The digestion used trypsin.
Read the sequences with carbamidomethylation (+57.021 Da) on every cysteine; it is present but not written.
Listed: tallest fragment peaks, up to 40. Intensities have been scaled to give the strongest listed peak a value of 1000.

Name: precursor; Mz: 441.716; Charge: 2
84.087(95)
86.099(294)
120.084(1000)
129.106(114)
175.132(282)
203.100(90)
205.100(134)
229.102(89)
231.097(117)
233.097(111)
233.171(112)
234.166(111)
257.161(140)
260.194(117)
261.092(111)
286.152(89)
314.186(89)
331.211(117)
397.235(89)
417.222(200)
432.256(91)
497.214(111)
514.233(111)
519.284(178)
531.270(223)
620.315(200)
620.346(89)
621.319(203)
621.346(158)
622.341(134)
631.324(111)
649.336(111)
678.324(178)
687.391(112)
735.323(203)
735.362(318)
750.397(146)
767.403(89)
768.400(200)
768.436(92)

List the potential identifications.
FGFNNQR
Estimated confidence: very likely
Also possible: none close

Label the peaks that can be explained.
imm F = 120.084 | b2 = 205.100 | y2-NH3 = 286.152 | y3 = 417.222 | y4 = 531.270 | y6 = 735.362

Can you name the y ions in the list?
y3, y4 and y6.